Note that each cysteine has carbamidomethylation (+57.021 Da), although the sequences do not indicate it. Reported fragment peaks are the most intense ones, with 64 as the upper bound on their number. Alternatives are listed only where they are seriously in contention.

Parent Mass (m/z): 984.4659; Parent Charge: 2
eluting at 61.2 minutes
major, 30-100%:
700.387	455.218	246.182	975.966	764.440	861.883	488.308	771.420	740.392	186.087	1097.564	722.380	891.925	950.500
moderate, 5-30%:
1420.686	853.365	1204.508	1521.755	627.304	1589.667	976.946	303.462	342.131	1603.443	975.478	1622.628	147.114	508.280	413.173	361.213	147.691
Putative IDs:
* NANFTGEHFADQKFDVK (confidence 0.99)
Error: -0.0 ppm | Matched intensity: 51% | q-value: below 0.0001 | Protein: Quinol oxidase subunit 2 (BATR1942_17005, A0ABM5M2A7)
What each peak is: y1 (147.114), y2 (246.182), y3 (361.213), y4 (508.280), y6 (764.440), y8 (950.500), y9 (1097.564), y12 (1420.686), y13 (1521.755), y15^2+ (891.925), b2 (186.087), b11 (1204.508), b15^2+ (861.883), b8-18 (853.365), prec-18^2+ (975.478), prec-17^2+ (975.966)

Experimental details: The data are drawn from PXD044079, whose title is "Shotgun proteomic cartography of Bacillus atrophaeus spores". Sampled organism(s): Bacillus atrophaeus ATCC 9372. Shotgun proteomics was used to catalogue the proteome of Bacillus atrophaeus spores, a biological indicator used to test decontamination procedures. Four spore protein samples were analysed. Experimental condition: strain: ATCC 9372; material: spores; extract: SDS-PAGE single band, trypsin digest. Cleavage enzyme: trypsin. Spectrometer: Q Exactive HF.